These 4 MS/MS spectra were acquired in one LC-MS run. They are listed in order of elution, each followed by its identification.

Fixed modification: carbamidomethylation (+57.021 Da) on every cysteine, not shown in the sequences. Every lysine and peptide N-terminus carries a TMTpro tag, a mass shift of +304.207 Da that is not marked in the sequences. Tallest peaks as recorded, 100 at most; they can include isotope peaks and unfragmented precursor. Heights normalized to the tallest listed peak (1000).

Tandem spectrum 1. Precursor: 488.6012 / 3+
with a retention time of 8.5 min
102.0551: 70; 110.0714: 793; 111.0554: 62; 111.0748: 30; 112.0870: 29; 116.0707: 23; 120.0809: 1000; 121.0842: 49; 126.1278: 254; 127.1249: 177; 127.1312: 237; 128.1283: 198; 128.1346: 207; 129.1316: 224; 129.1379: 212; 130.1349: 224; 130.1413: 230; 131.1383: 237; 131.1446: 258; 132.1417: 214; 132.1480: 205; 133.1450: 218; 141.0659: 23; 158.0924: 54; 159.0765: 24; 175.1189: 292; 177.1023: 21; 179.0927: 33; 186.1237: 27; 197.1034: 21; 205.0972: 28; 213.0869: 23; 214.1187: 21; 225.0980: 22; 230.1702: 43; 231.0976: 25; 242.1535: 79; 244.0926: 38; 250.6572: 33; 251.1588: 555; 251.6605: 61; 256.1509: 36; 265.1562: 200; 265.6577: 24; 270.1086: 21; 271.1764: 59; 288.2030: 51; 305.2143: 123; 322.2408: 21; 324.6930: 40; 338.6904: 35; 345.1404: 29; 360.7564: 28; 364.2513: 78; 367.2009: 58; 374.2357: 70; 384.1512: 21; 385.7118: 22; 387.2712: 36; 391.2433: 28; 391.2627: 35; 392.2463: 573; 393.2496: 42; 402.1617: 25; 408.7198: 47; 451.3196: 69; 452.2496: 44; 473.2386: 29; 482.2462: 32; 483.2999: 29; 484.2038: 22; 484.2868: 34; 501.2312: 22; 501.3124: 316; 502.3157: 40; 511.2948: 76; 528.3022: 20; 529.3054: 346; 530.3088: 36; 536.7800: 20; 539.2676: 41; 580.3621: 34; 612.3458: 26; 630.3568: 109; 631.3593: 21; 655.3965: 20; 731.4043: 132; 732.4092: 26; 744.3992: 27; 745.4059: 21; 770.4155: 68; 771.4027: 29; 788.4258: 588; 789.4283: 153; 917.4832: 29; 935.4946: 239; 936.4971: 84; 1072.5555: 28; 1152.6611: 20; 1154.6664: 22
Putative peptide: SHFGTENVLR - confident, 99%
Ions assigned: 102.06 [imm. E], 110.07 [imm. H], 111.07 [imm. H isotope], 112.09 [imm. R-NH3], 120.08 [imm. F], 121.08 [imm. F isotope], 126.13 [reporter], 127.12 [reporter], 127.13 [reporter], 128.13 [reporter], 128.13 [reporter], 129.13 [reporter], 129.14 [reporter], 130.13 [reporter], 130.14 [reporter], 131.14 [reporter], 131.14 [reporter], 132.14 [reporter], 132.15 [reporter], 133.15 [reporter], 141.07 [internal GT-H2O], 158.09 [y1-NH3+], 159.08 [internal GT], 175.12 [y1+], 177.10 [internal FG-CO], 186.12 [internal NV-CO], 205.10 [internal FG], 213.09 [internal TE-H2O], 214.12 [internal NV], 231.10 [internal TE], 244.09 [internal EN], 251.16 [y4++], 251.66 [y4++ isotope], 256.15 [b2-H2O++], 265.16 [b2++], 265.66 [b2++ isotope], 271.18 [y2-NH3+], 288.20 [y2+], 305.21 [tag ion], 338.69 [b3++], 345.14 [internal TEN], 364.25 [a1+], 367.20 [b4++], 385.71 [y7-H2O++], 387.27 [y3+], 392.25 [b1+], 393.25 [b1+ isotope], 402.16 [internal GTEN], 408.72 [b5-H2O++], 473.24 [b6-H2O++], 482.25 [b6++], 483.30 [y4-H2O+], 484.29 [y4-NH3+], 501.31 [y4+], 502.32 [y4+ isotope], 511.29 [b2-H2O+], 529.31 [b2+], 530.31 [b2+ isotope], 536.78 [y9++], 539.27 [b7++], 612.35 [y5-H2O+], 630.36 [y5+], 631.36 [y5+ isotope], 731.40 [y6+], 732.41 [y6+ isotope], 770.42 [y7-H2O+], 771.40 [y7-NH3+], 788.43 [y7+], 789.43 [y7+ isotope], 917.48 [y8-H2O+], 935.49 [y8+], 936.50 [y8+ isotope], 1072.56 [y9+]

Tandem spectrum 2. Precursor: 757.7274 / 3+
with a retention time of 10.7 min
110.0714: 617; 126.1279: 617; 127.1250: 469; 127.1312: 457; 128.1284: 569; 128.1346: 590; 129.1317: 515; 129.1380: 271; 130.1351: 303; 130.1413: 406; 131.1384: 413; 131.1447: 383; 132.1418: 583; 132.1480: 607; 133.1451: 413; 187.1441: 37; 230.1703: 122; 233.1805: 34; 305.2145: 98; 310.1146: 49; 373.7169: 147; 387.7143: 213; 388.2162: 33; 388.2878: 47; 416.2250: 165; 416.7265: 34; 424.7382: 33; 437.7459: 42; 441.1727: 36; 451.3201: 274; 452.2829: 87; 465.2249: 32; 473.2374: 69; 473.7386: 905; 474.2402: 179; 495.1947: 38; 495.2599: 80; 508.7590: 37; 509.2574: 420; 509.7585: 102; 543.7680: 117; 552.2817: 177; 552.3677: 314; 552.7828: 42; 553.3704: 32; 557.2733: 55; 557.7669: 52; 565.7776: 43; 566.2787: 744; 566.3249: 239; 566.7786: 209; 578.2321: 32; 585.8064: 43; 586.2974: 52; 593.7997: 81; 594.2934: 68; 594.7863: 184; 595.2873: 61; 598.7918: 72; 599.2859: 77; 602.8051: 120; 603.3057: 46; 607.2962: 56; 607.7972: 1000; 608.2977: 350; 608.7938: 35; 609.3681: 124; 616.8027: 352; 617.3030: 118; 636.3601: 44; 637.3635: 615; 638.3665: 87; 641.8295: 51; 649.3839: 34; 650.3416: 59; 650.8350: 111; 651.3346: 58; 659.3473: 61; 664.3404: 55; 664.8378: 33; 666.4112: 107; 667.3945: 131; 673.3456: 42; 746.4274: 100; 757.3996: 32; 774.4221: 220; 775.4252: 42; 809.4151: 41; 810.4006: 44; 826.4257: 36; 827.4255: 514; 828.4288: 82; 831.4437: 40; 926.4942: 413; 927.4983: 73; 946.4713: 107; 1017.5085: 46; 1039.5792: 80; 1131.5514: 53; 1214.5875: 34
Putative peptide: FNAHGDANTIVCN(deam)TK - confident, 99%
Ions assigned: 110.07 [imm. H], 126.13 [reporter], 127.13 [reporter], 127.13 [reporter], 128.13 [reporter], 128.13 [reporter], 129.13 [reporter], 129.14 [reporter], 130.14 [reporter], 130.14 [reporter], 131.14 [reporter], 131.14 [reporter], 132.14 [reporter], 132.15 [reporter], 133.15 [reporter], 305.21 [tag ion], 310.11 [internal HGD], 387.71 [b4++], 388.22 [b4++ isotope], 416.23 [b5++], 416.73 [b5++ isotope], 451.32 [y1+], 452.28 [b1+], 465.22 [b6-NH3++], 473.74 [b6++], 474.24 [internal TIVC], 509.26 [b7++], 509.76 [b7++ isotope], 552.37 [y2+], 553.37 [y2+ isotope], 557.27 [b8-H2O++], 557.77 [b8-NH3++], 566.28 [b8++], 566.32 [b2+], 566.78 [b8++ isotope], 607.80 [b9-H2O++], 608.30 [b9-H2O++ isotope], 608.79 [b9-H2O++ 2nd isotope], 609.37 [a3+], 616.80 [b9++], 617.30 [b9++ isotope], 637.36 [b3+], 638.37 [b3+ isotope], 649.38 [y3-H2O+], 664.34 [b10-H2O++], 664.84 [b10-H2O++ isotope], 667.39 [y3+], 673.35 [b10++], 746.43 [a4+], 774.42 [b4+], 775.43 [b4+ isotope], 809.42 [y4-H2O+], 810.40 [y4-NH3+], 827.43 [y4+], 828.43 [y4+ isotope], 831.44 [b5+], 926.49 [y5+], 927.50 [y5+ isotope], 946.47 [b6+], 1017.51 [b7+], 1039.58 [y6+], 1131.55 [b8+], 1214.59 [b9-H2O+]

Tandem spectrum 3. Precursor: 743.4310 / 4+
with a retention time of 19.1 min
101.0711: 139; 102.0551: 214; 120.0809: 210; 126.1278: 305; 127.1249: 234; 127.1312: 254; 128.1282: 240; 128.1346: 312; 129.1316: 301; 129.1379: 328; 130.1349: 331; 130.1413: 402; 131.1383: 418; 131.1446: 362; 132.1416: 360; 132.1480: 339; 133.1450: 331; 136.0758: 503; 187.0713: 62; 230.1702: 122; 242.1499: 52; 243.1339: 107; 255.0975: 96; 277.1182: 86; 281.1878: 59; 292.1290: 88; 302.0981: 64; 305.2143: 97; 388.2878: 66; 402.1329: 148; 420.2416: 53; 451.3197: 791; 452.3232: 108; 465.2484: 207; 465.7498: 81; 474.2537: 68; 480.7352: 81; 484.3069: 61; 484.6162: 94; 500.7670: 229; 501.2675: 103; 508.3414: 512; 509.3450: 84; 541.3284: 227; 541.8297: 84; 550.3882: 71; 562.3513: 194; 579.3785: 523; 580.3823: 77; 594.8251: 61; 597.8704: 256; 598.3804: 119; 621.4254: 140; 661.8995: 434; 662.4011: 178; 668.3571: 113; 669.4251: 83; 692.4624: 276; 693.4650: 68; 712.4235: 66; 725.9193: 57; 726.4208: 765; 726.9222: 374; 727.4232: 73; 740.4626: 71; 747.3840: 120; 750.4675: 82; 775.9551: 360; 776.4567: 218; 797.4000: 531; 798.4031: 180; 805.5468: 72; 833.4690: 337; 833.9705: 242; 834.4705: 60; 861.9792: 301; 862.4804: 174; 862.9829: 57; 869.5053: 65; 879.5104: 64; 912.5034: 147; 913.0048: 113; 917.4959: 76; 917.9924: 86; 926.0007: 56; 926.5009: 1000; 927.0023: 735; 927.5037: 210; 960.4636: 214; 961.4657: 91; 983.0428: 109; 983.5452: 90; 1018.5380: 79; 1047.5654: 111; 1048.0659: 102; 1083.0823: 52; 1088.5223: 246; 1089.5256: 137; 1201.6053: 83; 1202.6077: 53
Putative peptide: KTENLQEVDGEIEALLQK as its M+1 isotope - confident, 99%
Ions assigned: 101.07 [imm. Q], 102.06 [imm. E], 126.13 [reporter], 127.12 [reporter], 127.13 [reporter], 128.13 [reporter], 128.13 [reporter], 129.13 [reporter], 129.14 [reporter], 130.13 [reporter], 130.14 [reporter], 131.14 [reporter], 131.14 [reporter], 132.14 [reporter], 132.15 [reporter], 133.15 [reporter], 187.07 [internal GE], 242.15 [internal LQ], 243.13 [internal EI], 302.10 [internal DGE], 305.21 [tag ion], 451.32 [y1+], 452.32 [y1+ isotope], 484.31 [b3++], 541.33 [b4++], 541.83 [b4++ isotope], 562.35 [y2-NH3+], 579.38 [y2+], 580.38 [y2+ isotope], 597.87 [b5++], 661.90 [b6++], 662.40 [b6++ isotope], 692.46 [y3+], 693.47 [y3+ isotope], 726.42 [b7++], 726.92 [b7++ isotope], 727.42 [b7++ 2nd isotope], 775.96 [b8++], 776.46 [b8++ isotope], 805.55 [y4+], 833.47 [b9++], 833.97 [b9++ isotope], 834.47 [b9++ 2nd isotope], 861.98 [b10++], 862.48 [b10++ isotope], 862.98 [b10++ 2nd isotope], 917.50 [b11-H2O++], 917.99 [b11-H2O++ isotope], 926.50 [b11++], 927.00 [b11++ isotope], 927.50 [b11++ 2nd isotope], 983.04 [b12++], 983.55 [b12++ isotope], 1047.57 [b13++], 1048.07 [b13++ isotope], 1083.08 [b14++]

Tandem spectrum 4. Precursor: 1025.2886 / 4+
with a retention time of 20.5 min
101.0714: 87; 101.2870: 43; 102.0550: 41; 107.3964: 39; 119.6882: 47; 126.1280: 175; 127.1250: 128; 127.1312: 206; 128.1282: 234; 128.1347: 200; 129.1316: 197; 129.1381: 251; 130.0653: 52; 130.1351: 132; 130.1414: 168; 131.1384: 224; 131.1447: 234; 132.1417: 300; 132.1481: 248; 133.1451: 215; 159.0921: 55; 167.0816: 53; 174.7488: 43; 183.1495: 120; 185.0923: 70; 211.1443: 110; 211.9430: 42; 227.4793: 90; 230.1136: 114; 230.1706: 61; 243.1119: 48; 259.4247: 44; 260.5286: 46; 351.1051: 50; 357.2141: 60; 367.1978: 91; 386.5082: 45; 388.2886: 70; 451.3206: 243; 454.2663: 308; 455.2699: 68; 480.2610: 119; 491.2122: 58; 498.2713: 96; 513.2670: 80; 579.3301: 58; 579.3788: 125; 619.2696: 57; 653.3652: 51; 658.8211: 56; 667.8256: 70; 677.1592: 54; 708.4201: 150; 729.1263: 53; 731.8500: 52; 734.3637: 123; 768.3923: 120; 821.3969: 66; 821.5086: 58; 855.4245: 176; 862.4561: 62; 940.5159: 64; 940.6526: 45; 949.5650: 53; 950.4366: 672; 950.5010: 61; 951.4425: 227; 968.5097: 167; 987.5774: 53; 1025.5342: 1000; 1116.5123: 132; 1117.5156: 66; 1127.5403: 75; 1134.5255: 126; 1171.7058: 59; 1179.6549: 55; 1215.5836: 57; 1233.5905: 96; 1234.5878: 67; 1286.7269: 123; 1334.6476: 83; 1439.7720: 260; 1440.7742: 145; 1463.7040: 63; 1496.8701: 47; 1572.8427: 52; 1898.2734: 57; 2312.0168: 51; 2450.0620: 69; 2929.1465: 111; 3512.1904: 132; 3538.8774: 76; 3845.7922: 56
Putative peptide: QEGDSEPSVTQIADVVTPLWTVPYTEQLEQK as its M+2 isotope - probable, 90%
Ions assigned: 101.07 [imm. Q], 102.06 [imm. E], 126.13 [reporter], 127.13 [reporter], 127.13 [reporter], 128.13 [reporter], 128.13 [reporter], 129.13 [reporter], 129.14 [reporter], 130.14 [reporter], 130.14 [reporter], 131.14 [reporter], 131.14 [reporter], 132.14 [reporter], 132.15 [reporter], 133.15 [reporter], 159.09 [imm. W], 451.32 [y1+], 491.21 [internal PYTE], 498.27 [internal TPLW], 513.27 [internal PSVTQ], 579.38 [y2+], 619.27 [internal PYTEQ], 708.42 [y3+], 734.36 [b4+], 821.40 [b5+], 821.51 [y4+], 949.57 [y5+], 950.44 [b6+], 951.44 [b6+ isotope], 1116.51 [b8-H2O+], 1117.52 [b8-H2O+ isotope], 1134.53 [b8+], 1179.65 [y7+], 1215.58 [b9-H2O+], 1233.59 [b9+], 1234.59 [b9+ isotope], 1334.65 [b10+], 1439.77 [y9+], 1440.77 [y9+ isotope]

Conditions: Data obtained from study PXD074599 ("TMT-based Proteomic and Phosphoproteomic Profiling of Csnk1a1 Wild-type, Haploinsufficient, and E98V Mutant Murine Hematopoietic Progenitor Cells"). Sample organism: Mus musculus. The study profiles the proteome and phosphoproteome of murine hematopoietic progenitor cells carrying different Csnk1a1 genotypes: wild type, heterozygous floxed, Cre-excised haploinsufficient (modelling del(5q) MDS) and the E98V point mutant. All genotypes were multiplexed with TMTpro 16-plex labelling, and the pooled peptides were high-pH fractionated, with phosphopeptides enriched for the phosphoproteome. Cleaved with trypsin. Instrument = Orbitrap Exploris 480; fragmentation = HCD.